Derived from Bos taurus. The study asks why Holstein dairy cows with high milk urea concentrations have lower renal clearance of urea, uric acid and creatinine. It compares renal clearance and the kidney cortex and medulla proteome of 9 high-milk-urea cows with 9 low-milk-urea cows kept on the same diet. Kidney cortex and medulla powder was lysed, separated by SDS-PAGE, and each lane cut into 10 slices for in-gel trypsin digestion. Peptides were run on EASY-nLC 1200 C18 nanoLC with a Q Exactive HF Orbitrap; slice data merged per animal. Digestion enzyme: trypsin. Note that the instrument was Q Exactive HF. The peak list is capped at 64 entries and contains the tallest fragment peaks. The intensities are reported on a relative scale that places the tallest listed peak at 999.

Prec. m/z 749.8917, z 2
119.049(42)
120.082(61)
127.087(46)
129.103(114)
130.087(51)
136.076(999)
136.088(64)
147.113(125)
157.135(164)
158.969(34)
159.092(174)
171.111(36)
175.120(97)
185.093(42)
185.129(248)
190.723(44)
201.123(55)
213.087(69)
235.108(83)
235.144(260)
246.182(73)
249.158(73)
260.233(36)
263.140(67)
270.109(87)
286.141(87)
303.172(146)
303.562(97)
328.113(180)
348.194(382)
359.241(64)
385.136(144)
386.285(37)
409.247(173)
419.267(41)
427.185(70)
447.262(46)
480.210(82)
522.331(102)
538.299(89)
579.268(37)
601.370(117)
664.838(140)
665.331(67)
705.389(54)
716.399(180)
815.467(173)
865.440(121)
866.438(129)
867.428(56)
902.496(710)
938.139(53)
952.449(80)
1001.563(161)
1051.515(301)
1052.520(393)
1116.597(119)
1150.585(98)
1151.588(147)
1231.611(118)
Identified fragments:
y8+	902.496
y6+	716.399
int PDD	328.113
y7+	815.467
y9+	1001.563
int GPDD	385.136
y12++	664.838
y10+	1116.597
y11+	1231.611
y5+	601.370
y1+	175.120
int GPD	270.109
b5-H2O+	480.210
int PDDV	427.185
y3+	359.241
b6-H2O+	579.268
b2+	171.111
Sequence: LGPDDVSVDIEAIR (confidence 99%)
Modified residues: none
Formula: C64H107N17O24
Matched intensity: 31%
Cleavages seen: 10 of 13
Source protein: Ubiquitin-protein ligase E3A (UBE3A, A4IFN7)
Residues: 227-240
Neutral mass: 1497.769 Da
Order taken from the database: L1-G2, I10-E11, A12-I13